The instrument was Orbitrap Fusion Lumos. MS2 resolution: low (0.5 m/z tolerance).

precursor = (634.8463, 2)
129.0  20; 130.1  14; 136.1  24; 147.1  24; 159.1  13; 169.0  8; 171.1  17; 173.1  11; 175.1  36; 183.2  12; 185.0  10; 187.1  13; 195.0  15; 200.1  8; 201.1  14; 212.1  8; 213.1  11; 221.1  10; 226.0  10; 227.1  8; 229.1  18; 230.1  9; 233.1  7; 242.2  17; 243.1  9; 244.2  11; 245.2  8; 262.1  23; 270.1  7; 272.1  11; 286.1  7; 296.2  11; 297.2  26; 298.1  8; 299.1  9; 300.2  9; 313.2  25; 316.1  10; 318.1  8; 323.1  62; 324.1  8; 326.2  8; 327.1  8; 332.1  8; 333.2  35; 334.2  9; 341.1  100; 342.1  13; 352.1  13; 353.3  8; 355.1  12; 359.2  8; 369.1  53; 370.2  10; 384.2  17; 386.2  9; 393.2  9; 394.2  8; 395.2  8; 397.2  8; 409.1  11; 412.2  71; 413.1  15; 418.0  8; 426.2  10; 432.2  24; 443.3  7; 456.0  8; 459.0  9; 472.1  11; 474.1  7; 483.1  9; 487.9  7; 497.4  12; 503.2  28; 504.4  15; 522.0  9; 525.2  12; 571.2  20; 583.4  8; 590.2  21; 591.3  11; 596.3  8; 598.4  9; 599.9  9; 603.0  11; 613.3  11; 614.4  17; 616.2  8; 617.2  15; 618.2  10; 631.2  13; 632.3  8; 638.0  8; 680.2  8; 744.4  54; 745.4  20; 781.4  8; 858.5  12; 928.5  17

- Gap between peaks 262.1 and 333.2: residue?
  Gap of 71.1 observed, consistent with residue mass 71.0 for alanine (A).

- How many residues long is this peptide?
  Length: 12 residues.

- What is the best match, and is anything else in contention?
  [-17.0265]-QTQAILQAVADK
Conf.: very high, 99%

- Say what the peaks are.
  {"b3": 341.1, "b4": 412.2, "b3-18": 323.1, "y7": 744.4, "y3": 333.2, "y5": 503.2, "a3": 313.2, "y4": 432.2, "y1": 147.1, "y2": 262.1, "y7 13C": 745.4, "y1-18": 129.0, "y9": 928.5, "b2-18": 195.0, "b4 13C": 413.1, "y6": 631.2, "b5": 525.2, "y6-18": 613.3, "b2": 213.1, "y3-17 or y6(2+)": 316.1, "a2": 185.0}